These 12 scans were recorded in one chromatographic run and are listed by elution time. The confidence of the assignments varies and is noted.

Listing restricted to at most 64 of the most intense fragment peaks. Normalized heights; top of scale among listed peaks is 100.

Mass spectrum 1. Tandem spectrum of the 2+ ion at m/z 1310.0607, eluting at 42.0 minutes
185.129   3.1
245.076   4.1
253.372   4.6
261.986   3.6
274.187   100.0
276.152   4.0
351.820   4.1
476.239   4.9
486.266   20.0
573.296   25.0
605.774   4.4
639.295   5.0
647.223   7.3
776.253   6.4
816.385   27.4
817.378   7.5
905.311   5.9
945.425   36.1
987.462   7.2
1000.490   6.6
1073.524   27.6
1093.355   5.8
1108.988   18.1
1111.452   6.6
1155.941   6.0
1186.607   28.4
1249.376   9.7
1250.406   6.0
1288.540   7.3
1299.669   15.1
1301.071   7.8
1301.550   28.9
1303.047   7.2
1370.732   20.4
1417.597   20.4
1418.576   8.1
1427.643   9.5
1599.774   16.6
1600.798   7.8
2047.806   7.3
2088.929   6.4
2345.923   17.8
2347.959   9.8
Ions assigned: y2 (274.187); y4 (486.266); y5 (573.296); y7 (816.385); y8 (945.425); y9 (1073.524); y10 (1186.607); y11 (1299.669); y12 (1370.732); y14 (1599.774); y19++ (1108.988); b6 (647.223); b7 (776.253); b8 (905.311); b11 (1249.376); b21 (2345.923); p-H2O++ (1301.071); p-NH3++ (1301.550); AL internal (185.129); ED internal (245.076)
Candidate sequences:
1) TGEDEDEEDNDALLKENESPDVR, almost certain
Calculated mass: 2618.1104 Da
From protein: THO complex subunit 1 (THOC1, Q96FV9)

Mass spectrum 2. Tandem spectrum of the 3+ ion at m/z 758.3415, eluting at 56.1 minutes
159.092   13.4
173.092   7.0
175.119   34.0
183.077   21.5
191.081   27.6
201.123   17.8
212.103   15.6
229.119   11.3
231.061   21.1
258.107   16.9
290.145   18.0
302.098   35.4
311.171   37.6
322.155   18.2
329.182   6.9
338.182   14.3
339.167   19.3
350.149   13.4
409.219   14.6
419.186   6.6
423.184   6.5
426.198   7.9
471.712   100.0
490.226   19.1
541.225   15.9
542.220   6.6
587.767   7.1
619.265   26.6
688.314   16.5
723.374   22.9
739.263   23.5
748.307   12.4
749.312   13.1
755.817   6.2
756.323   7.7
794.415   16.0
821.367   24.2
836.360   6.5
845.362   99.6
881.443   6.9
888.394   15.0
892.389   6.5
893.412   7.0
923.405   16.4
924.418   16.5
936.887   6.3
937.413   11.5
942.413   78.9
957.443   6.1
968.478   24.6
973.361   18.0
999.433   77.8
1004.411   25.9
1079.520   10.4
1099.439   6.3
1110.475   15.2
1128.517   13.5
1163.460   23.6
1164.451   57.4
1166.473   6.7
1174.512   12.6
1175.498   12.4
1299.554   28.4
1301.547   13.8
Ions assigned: y1 (175.119); y2 (290.145); y3 (419.186); y4 (490.226); y5 (619.265); y6 (748.307); y7 (845.362); y7++ (423.184); y8 (942.413); y8++ (471.712); y9 (999.433); y12 (1299.554); b3 (258.107); b17++ (892.389); y8-H2O (924.418); y10-NH3 (1110.475); b2-H2O (183.077); b4-H2O (339.167); b5-H2O (426.198); b6-H2O (541.225); b9-NH3 (957.443); a2 (173.092)
Candidate sequences:
1) EAGVSDMK(carb)LGDQGPPEEAEDR, about even
2) (carb)-EAGVSDMKLGDQGPPEEAEDR, less likely
The site of the modification is ambiguous.
From protein: Podocalyxin (PODXL, O00592)

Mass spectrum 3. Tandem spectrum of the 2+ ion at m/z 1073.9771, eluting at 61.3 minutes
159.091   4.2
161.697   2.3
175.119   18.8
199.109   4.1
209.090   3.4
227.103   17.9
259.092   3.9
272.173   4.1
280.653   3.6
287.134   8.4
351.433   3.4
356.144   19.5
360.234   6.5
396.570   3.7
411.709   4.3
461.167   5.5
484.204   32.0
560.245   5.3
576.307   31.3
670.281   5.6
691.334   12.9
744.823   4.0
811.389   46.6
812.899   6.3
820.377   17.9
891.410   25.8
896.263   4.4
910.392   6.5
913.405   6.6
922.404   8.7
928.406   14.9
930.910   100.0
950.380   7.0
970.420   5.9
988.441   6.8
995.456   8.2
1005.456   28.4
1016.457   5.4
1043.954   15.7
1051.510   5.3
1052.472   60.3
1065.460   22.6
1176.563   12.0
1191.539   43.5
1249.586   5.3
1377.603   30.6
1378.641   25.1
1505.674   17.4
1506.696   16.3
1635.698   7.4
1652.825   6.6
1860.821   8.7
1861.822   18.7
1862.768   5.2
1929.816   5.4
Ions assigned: y1 (175.119); y3 (360.234); y5 (576.307); y6 (691.334); y7 (820.377); y8 (891.410); y9 (1005.456); y10 (1191.539); y11 (1377.603); y12 (1505.674); y15 (1860.821); y15++ (930.910); b2 (287.134); y9-NH3 (988.441); y12-NH3++ (744.823); y15-NH3++ (922.404); p-NH3++ (1065.460); PE-CO internal (199.109); PE-H2O internal (209.090); PE internal (227.103); EE internal (259.092); PEE internal (356.144); PEEQ internal (484.204); PEEQW internal (670.281); immonium W (159.091); y15 M+1 (1861.822)
Candidate sequences:
1) (carb)-DKPEEQWWNAEDSEGKR, almost certain
Calculated mass: 2145.9352 Da
From protein: Adapter molecule crk (CRK, P46108)

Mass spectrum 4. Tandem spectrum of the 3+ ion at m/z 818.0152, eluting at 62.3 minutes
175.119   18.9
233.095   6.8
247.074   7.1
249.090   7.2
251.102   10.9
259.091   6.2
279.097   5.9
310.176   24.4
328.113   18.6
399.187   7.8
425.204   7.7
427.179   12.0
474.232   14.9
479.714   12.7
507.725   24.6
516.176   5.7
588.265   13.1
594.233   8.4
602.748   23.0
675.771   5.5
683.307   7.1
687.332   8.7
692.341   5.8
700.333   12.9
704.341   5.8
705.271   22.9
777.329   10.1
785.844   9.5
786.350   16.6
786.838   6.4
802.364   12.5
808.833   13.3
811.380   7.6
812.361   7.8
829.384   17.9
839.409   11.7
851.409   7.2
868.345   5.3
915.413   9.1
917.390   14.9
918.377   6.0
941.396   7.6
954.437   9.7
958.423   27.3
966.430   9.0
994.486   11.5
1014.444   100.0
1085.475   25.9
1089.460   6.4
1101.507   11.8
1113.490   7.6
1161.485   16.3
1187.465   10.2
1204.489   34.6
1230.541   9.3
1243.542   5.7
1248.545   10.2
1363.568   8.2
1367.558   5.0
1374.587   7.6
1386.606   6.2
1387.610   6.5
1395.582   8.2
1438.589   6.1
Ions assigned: y2 (310.176); y3 (425.204); y4 (588.265); y5 (687.332); y6 (802.364); y7 (917.390); y8 (1014.444); y8++ (507.725); y9 (1085.475); y10 (1248.545); y11 (1363.568); b5 (700.333); b6 (829.384); b7 (958.423); b7++ (479.714); b8 (1089.460); b9 (1204.489); b9++ (602.748); b10 (1367.558); b11 (1438.589); y10-H2O (1230.541); y14-NH3++ (868.345); b5-NH3 (683.307); b6-H2O (811.380); b6-NH3 (812.361); b7-NH3 (941.396); b9-NH3 (1187.465); b9-NH3++ (594.233); b10-NH3++ (675.771); MD internal (247.074); DY-CO internal (251.102); EE internal (259.091); DY internal (279.097); PDD internal (328.113); PDDV internal (427.179); PDDVYD internal (705.271)
Candidate sequences:
1) (carb)-KRDQEEEMDYAPDDVYDYK, almost certain
Calculated mass: 2451.0172 Da
From protein: RNA polymerase II-associated factor 1 homolog (PAF1, Q8N7H5)

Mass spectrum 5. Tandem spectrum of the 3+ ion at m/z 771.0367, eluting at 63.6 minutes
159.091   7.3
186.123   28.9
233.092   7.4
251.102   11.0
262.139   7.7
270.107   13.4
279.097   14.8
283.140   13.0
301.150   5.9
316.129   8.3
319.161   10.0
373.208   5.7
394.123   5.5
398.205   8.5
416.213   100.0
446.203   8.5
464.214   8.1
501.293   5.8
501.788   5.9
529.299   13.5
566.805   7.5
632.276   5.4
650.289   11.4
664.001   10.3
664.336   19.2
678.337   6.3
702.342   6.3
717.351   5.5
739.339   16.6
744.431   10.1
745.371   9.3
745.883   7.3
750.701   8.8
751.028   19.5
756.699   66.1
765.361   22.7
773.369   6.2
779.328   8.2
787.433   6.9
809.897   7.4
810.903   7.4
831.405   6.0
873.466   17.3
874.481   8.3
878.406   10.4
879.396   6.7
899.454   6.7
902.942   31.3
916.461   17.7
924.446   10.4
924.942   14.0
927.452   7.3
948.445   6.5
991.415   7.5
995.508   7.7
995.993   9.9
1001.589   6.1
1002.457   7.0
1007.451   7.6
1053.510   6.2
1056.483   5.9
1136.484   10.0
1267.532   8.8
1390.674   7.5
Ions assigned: y2 (262.139); y3 (319.161); y4 (416.213); y5 (529.299); y7 (787.433); y8 (916.461); y12++ (717.351); y14++ (831.405); y15++ (924.446); y17+++ (678.337); b2 (279.097); b4 (464.214); b5 (650.289); b6 (779.328); b7 (878.406); b8 (1007.451); b9 (1136.484); b10 (1267.532); b15++ (948.445); y3-H2O (301.150); y4-H2O (398.205); y8-NH3 (899.454); b4-H2O (446.203); b5-H2O (632.276); a2 (251.102); p-NH3+++ (765.361); GK internal (186.123); PGD internal (270.107); WE internal (316.129); immonium W (159.091); y15++ M+1 (924.942)
Candidate sequences:
1) YDGKWEVEEMKESK(carb)LPGDK, about even
2) YDGKWEVEEMK(carb)ESKLPGDK, about even
The site of the modification is ambiguous.
From protein: Calnexin (CANX, P27824)

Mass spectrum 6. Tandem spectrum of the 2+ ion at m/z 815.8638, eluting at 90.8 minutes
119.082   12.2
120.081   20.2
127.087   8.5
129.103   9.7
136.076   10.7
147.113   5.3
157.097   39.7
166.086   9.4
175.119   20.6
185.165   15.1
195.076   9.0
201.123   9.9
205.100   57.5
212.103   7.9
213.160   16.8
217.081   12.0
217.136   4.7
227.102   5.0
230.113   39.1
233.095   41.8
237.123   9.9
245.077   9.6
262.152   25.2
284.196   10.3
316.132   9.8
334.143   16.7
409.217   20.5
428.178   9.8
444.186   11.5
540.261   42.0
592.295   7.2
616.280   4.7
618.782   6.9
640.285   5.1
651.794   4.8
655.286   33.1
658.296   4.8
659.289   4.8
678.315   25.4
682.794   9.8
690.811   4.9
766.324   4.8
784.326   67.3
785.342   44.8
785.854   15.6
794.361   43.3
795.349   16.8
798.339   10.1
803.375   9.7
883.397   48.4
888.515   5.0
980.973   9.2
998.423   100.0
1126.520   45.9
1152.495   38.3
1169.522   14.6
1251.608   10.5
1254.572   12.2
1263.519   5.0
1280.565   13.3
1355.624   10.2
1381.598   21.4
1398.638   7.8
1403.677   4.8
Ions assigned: y1 (175.119); y2 (262.152); y3 (409.217); y4 (540.261); y5 (655.286); y6 (784.326); y7 (883.397); y8 (998.423); y9 (1169.522); y11 (1398.638); b2 (233.095); b3 (334.143); y6-H2O (766.324); y9-NH3 (1152.495); y10-NH3 (1280.565); y10-H2O++ (640.285); y11-NH3 (1381.598); y11-H2O++ (690.811); b3-H2O (316.132); b4-H2O (444.186); b5-NH3 (616.280); a2 (205.100); TQ-H2O internal (212.103); ED-CO internal (217.081); TQ internal (230.113); ED internal (245.077); immonium F (120.081)
Candidate sequences:
1) TMTQK(carb)DVEDMFSR, highly likely
2) (carb)-TMTQKDVEDMFSR, less likely
The site of the modification is ambiguous.
Calculated mass: 1629.7127 Da
From protein: ELAV-like protein 1 (ELAVL1, Q15717)

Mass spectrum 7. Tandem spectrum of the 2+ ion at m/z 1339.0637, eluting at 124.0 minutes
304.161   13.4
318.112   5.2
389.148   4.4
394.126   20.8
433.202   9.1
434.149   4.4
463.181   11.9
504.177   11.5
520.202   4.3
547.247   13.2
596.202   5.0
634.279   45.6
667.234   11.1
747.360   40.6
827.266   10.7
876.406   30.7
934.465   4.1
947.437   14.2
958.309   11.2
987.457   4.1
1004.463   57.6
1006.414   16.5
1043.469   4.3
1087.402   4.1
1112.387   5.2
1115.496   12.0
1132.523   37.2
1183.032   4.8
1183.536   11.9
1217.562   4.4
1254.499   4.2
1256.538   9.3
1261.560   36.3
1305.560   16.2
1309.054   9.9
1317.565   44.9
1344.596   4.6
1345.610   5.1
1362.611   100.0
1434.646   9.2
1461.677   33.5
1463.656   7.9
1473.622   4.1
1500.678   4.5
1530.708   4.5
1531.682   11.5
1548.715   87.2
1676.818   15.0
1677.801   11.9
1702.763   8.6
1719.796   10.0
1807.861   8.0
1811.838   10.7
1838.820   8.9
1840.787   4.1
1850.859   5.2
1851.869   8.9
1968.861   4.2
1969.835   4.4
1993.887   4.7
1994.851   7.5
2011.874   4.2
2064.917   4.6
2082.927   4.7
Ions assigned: y2 (304.161); y3 (433.202); y4 (547.247); y5 (634.279); y6 (747.360); y7 (876.406); y8 (947.437); y9 (1004.463); y10 (1132.523); y11 (1261.560); y12 (1362.611); y13 (1461.677); y14 (1548.715); y15 (1719.796); y16 (1850.859); b3 (394.126); b5 (596.202); b6 (667.234); b7 (827.266); b8 (958.309); y10-NH3 (1115.496); y12-H2O (1344.596); y14-H2O (1530.708); y14-NH3 (1531.682); y15-NH3 (1702.763); y18-NH3 (2064.917); b9-NH3 (1112.387); DMA internal (318.112); DMAA internal (389.148); MAAC(cam) internal (434.149); C(cam)MK(carb) internal (463.181); y12-H2O M+1 (1345.610); y16 M+1 (1851.869)
Candidate sequences:
1) YDDMAAC(cam)MK(carb)SVTEQGAELSNEER, almost certain
Calculated mass: 2676.1102 Da
From protein: 14-3-3 protein zeta/delta (YWHAZ, P63104)

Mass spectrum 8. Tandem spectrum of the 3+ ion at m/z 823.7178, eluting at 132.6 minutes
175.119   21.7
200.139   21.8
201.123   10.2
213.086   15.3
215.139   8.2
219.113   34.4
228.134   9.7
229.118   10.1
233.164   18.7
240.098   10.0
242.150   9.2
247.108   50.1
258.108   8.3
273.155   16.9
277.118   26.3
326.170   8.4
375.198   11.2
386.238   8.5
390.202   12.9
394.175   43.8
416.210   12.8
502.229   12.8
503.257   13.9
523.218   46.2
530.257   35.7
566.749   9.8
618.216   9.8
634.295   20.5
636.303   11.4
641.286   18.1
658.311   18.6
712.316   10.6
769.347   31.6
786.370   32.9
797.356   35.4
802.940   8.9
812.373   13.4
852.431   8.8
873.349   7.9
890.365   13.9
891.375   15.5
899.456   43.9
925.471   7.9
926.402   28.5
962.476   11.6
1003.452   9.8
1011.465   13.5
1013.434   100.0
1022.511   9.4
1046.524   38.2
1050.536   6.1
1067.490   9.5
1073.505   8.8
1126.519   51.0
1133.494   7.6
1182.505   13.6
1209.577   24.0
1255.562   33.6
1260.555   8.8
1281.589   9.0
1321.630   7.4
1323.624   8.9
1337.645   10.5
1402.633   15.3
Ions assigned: y4 (416.210); y6 (530.257); y7 (658.311); y8 (786.370); y9 (899.456); y10 (1046.524); y11 (1209.577); y12 (1337.645); b2 (273.155); b3 (386.238); b7 (890.365); b8 (1003.452); b8++ (502.229); b9++ (566.749); b10 (1260.555); b11++ (712.316); y7-NH3 (641.286); y8-NH3 (769.347); b7-NH3 (873.349); b7 M+1 (891.375)
Candidate sequences:
1) (carb)-TKIDC(cam)DNLEQYFIQQGGGPDK, almost certain
Calculated mass: 2468.1278 Da
From protein: ATP-dependent RNA helicase DDX1 (DDX1, Q92499)

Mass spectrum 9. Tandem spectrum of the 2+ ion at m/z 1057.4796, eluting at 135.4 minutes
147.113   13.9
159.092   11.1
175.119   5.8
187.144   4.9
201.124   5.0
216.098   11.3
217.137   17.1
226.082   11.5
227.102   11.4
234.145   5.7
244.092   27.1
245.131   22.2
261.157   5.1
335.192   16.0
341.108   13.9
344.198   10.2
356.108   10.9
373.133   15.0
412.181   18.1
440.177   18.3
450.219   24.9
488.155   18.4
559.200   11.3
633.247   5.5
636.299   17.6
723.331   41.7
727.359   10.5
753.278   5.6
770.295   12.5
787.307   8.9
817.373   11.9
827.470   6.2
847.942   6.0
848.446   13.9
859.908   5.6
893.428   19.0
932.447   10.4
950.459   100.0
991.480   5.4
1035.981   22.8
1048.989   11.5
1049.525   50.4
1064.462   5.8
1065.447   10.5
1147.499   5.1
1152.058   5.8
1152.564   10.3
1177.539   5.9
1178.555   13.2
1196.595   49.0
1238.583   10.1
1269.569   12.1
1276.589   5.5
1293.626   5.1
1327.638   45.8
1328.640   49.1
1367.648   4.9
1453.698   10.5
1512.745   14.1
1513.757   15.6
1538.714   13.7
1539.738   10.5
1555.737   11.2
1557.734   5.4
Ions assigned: y1 (147.113); y2 (234.145); y3 (335.192); y4 (450.219); y5 (636.299); y6 (723.331); y8 (893.428); y9 (950.459); y10 (1049.525); y11 (1196.595); y12 (1327.638); y14 (1555.737); b2 (244.092); b3 (373.133); b4 (488.155); b5 (559.200); y9-H2O (932.447); y14-NH3 (1538.714); b2-H2O (226.082); b3-NH3 (356.108); b7-NH3 (770.295); a2 (216.098); LS internal (201.124); immonium W (159.092); y12 M+1 (1328.640)
Candidate sequences:
1) NEEDAGK(carb)MFVGGLSWDTSK, almost certain
Calculated mass: 2112.9422 Da
From protein: Heterogeneous nuclear ribonucleoprotein A/B (HNRNPAB, Q99729)

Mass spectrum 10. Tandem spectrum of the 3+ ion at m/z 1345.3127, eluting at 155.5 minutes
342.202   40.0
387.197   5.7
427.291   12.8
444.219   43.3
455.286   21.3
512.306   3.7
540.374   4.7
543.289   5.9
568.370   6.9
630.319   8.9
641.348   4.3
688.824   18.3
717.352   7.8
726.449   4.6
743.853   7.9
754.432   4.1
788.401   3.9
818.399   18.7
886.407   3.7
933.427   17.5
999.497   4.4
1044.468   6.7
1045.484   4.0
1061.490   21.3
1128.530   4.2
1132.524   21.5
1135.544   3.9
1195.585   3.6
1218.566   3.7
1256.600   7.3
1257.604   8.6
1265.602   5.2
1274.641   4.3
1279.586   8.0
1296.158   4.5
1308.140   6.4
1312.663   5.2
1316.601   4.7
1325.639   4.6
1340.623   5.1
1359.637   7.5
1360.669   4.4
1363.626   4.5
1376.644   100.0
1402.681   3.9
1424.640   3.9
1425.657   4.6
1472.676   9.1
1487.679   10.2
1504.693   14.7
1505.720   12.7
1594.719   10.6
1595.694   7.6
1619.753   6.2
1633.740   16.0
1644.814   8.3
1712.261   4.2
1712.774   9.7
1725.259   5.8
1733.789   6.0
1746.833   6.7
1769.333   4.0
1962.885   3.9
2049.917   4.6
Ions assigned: y3 (387.197); y4 (444.219); y5 (543.289); y6 (630.319); y7 (717.352); y8 (818.399); y9 (933.427); y10 (1061.490); y11 (1132.524); y12 (1279.586); y13 (1376.644); y13++ (688.824); y14 (1504.693); y15 (1633.740); y16 (1746.833); y18 (1962.885); y19 (2049.917); y22++ (1218.566); y24++ (1316.601); y26++ (1424.640); y31++ (1733.789); b3 (342.202); b4 (455.286); b5 (568.370); b7 (754.432); b12 (1402.681); b22++ (1265.602); y10-NH3 (1044.468); y14-NH3 (1487.679); y14-H2O++ (743.853); y31-NH3++ (1725.259); b11-NH3 (1256.600); b20-H2O++ (1135.544); a4 (427.291); a5 (540.374); b11-NH3 M+1 (1257.604)
Candidate sequences:
1) ILDILGETC(cam)K(carb)SEPVKEESSELEQPFAQDTSSVGPDR, almost certain
Calculated mass: 4032.9110 Da

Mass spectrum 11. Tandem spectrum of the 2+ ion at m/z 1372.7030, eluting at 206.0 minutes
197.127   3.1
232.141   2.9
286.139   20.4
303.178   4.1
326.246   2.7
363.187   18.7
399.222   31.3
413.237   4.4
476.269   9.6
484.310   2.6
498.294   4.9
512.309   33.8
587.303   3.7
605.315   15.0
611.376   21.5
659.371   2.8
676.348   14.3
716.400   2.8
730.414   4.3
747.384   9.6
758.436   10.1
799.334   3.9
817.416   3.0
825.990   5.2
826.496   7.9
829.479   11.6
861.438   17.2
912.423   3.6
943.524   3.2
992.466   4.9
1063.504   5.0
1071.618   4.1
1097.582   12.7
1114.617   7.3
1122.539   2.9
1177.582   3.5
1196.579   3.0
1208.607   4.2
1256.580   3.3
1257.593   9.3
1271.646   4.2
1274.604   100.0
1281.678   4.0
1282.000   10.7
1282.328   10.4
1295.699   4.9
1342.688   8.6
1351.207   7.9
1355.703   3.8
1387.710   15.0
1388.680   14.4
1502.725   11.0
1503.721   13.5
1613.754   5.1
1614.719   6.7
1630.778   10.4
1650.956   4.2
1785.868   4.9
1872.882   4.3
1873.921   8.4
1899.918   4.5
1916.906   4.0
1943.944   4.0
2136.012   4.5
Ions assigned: y3 (363.187); y4 (476.269); y5 (605.315); y6 (676.348); y7 (747.384); y8 (861.438); y9 (992.466); y10 (1063.504); y12 (1274.604); y13 (1387.710); y14 (1502.725); y15 (1630.778); b3 (286.139); b4 (399.222); b5 (512.309); b6 (611.376); b7 (758.436); b8 (829.479); b9 (943.524); b10 (1114.617); y5-H2O (587.303); y12-H2O (1256.580); y12-NH3 (1257.593); y15-NH3 (1613.754); b10-NH3 (1097.582); a5 (484.310); VLL internal (326.246); y14 M+1 (1503.721)
Candidate sequences:
1) DAVLLVFANK(carb)QDLPNAMNAAEITDK, almost certain
Calculated mass: 2743.3851 Da

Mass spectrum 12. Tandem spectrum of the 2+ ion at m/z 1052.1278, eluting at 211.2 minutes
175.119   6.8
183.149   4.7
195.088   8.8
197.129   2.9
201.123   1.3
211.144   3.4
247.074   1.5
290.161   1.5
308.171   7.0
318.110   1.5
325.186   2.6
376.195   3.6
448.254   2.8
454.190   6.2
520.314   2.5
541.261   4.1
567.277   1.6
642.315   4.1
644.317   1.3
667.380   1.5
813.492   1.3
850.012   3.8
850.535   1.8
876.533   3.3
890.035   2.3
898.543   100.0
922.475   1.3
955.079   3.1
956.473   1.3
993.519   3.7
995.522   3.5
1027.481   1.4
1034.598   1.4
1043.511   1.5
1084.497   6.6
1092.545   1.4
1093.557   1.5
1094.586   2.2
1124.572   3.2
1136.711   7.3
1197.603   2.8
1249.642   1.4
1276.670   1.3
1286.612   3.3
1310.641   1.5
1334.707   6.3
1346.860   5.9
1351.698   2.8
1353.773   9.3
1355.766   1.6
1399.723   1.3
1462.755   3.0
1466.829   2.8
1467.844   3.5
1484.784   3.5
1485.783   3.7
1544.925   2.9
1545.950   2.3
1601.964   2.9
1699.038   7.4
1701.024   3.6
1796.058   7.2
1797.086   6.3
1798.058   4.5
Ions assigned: y1 (175.119); y7 (813.492); y10 (1136.711); y12 (1346.860); y14 (1544.925); y15 (1601.964); y16 (1699.038); y16++ (850.012); y17 (1796.058); y17++ (898.543); y18++ (955.079); b2 (195.088); b3 (308.171); y17-NH3++ (890.035); b3-H2O (290.161); b18-H2O (1798.058); LP-CO internal (183.149); LP internal (211.144)
Candidate sequences:
1) GHLPPGPTPLPLLGNLLQLR, highly likely
Calculated mass: 2102.2364 Da
From protein: Cytochrome P450 2S1 (CYP2S1, Q96SQ9)

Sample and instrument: Taxonomy: Homo sapiens. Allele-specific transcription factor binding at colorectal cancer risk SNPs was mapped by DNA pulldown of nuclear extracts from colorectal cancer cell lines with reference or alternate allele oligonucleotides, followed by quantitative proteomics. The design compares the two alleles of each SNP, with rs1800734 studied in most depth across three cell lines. Sample details: strain: LoVo. The digest was prepared with trypsin. Fragmentation | HCD.